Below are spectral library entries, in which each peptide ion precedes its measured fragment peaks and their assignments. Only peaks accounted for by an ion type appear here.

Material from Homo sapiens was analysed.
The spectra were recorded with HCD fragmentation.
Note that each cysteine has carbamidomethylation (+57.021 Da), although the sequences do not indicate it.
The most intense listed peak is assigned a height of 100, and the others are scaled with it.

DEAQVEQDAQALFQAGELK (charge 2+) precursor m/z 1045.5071
```text
| 147.113 | 36 | y1,
| 200.104 | 15 | int(AQ),
| 200.140 | 13 | int(QV-CO),
| 201.124 | 12 | int(VE-CO),
| 217.083 | 14 | a2,
| 228.134 | 17 | int(QV),
| 229.118 | 11 | int(VE),
| 245.077 | 59 | b2,
| 260.198 | 10 | y2,
| 316.115 | 51 | b3,
| 444.171 | 93 | b4,
| 446.262 | 39 | y4,
| 517.303 | 33 | y5,
| 543.236 | 58 | b5,
| 645.359 | 31 | y6,
| 672.295 | 10 | b6,
| 792.431 | 64 | y7,
| 905.505 | 40 | y8,
| 976.539 | 48 | y9,
| 1104.610 | 33 | y10,
| 1175.642 | 44 | y11,
| 1185.518 | 15 | b11,
| 1290.676 | 50 | y12,
| 1298.572 | 12 | b12,
| 1401.678 | 15 | y13-NH3,
| 1418.737 | 40 | y13,
| 1529.779 | 17 | y14-H2O,
| 1547.779 | 100 | y14,
| 1646.840 | 14 | y15
```
Reliability: very high

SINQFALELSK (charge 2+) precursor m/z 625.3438
```text
| 120.081 | 3 | immonium F,
| 129.102 | 8 | y1-H2O,
| 130.086 | 5 | y1-NH3,
| 147.113 | 10 | y1,
| 157.134 | 3 | int(AL-CO),
| 173.129 | 100 | a2,
| 185.129 | 3 | int(AL),
| 201.124 | 18 | b2,
| 215.140 | 2 | int(LE-CO),
| 216.134 | 4 | y2-H2O,
| 219.113 | 3 | int(FA),
| 228.134 | 2 | int(IN),
| 234.145 | 16 | y2,
| 243.109 | 21 | int(NQ),
| 243.134 | 7 | int(LE),
| 276.135 | 2 | int(QF),
| 298.140 | 2 | b3-NH3,
| 314.172 | 8 | int(ALE),
| 315.166 | 5 | b3,
| 332.195 | 5 | int(FAL),
| 347.172 | 3 | int(QFA),
| 347.229 | 17 | y3,
| 356.218 | 2 | int(LEL),
| 390.178 | 9 | int(NQF),
| 415.233 | 2 | a4,
| 427.254 | 2 | int(ALEL),
| 443.226 | 4 | b4,
| 458.262 | 6 | y4-H2O,
| 459.259 | 2 | y8-H2O++,
| 461.216 | 7 | int(NQFA),
| 461.238 | 7 | int(FALE),
| 476.272 | 16 | y4,
| 589.356 | 15 | y5,
| 660.393 | 25 | y6,
| 807.462 | 20 | y7,
| 917.516 | 2 | y8-H2O,
| 918.495 | 5 | y8-NH3,
| 935.522 | 3 | y8,
| 1032.539 | 3 | y9-NH3,
| 1049.564 | 9 | y9
```
Reliability: very high

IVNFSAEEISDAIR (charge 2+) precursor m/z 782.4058
```text
| 120.081 | 12 | immonium F,
| 158.093 | 4 | y1-NH3,
| 175.119 | 27 | y1,
| 185.165 | 51 | a2,
| 201.123 | 6 | int(IS),
| 213.160 | 37 | b2,
| 214.119 | 15 | int(VN),
| 234.124 | 29 | int(NF-CO),
| 262.119 | 23 | int(NF),
| 288.203 | 5 | y2,
| 327.203 | 42 | b3,
| 359.241 | 34 | y3,
| 361.188 | 5 | int(VNF),
| 417.162 | 5 | int(SAEE),
| 446.277 | 5 | a4,
| 474.267 | 11 | b4,
| 544.274 | 5 | b5-NH3,
| 561.300 | 19 | b5,
| 674.384 | 29 | y6,
| 785.422 | 5 | y7-H2O,
| 803.427 | 32 | y7,
| 914.464 | 6 | y8-H2O,
| 932.469 | 43 | y8,
| 1003.508 | 51 | b9,
| 1072.533 | 8 | b10-H2O,
| 1090.539 | 100 | b10,
| 1237.606 | 35 | y11,
| 1334.621 | 7 | y12-NH3,
| 1351.650 | 61 | y12,
| 1389.691 | 8 | b13
```
Reliability: very high